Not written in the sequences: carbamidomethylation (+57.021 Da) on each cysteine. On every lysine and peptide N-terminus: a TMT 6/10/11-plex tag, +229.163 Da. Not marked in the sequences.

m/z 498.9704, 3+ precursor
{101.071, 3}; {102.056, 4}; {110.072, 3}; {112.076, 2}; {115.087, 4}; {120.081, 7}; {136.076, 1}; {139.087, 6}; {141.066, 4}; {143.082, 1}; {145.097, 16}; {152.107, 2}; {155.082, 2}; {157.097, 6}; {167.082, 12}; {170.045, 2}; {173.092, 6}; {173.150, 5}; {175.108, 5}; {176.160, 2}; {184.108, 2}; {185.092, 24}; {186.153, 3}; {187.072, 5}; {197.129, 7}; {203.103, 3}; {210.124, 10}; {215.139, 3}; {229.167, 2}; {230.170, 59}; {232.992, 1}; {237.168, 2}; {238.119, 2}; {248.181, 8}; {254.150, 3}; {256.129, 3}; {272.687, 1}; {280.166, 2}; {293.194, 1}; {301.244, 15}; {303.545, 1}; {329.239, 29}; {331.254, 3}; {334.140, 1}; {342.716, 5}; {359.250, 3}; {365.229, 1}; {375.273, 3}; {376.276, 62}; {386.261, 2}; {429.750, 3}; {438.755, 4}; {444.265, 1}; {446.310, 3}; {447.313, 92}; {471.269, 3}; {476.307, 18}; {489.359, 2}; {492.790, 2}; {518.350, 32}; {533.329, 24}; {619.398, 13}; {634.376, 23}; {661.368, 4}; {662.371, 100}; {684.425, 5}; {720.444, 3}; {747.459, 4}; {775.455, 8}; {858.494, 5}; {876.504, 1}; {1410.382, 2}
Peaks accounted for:
| m/z | ion |
|---|---|
| 102.056 | imm. E |
| 115.087 | int AA-CO |
| 120.081 | imm. F |
| 143.082 | int AA |
| 145.097 | int TA-CO |
| 155.082 | int TA-H2O |
| 173.092 | int TA |
| 175.108 | int TT-CO |
| 185.092 | int TT-H2O |
| 187.072 | int GE |
| 197.129 | int IT-H2O |
| 203.103 | int TT |
| 215.139 | int IT |
| 230.170 | intact tag |
| 301.244 | a1 |
| 329.239 | b1 |
| 334.140 | int FGE |
| 359.250 | y1-NH3 |
| 376.276 | y1 |
| 447.313 | y2 |
| 476.307 | b2 |
| 518.350 | y3 |
| 533.329 | b3 |
| 619.398 | y4 |
| 634.376 | a4 |
| 662.371 | b4 |
| 720.444 | y5 |
| 747.459 | a5 |
| 775.455 | b5 |
| 858.494 | b6-H2O |
| 876.504 | b6 |
First choice: VFGEITTAAK
Confidence: 99%
PTMs: only the fixed ones; Chemical formula: C63[13C]8H117N13[15N]2O19; Calculated mass: 1493.8859 Da; Mass error: +2.3 ppm; Explained intensity: 81%; Bonds covered: 9 of 9; Precursor neutral mass: 1493.889 Da; Termini: one end was not made by the enzyme

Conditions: Biological source: Emiliania huxleyi. Protein cleavage by trypsin. MS/MS on Q Exactive HF, fragmentation by HCD.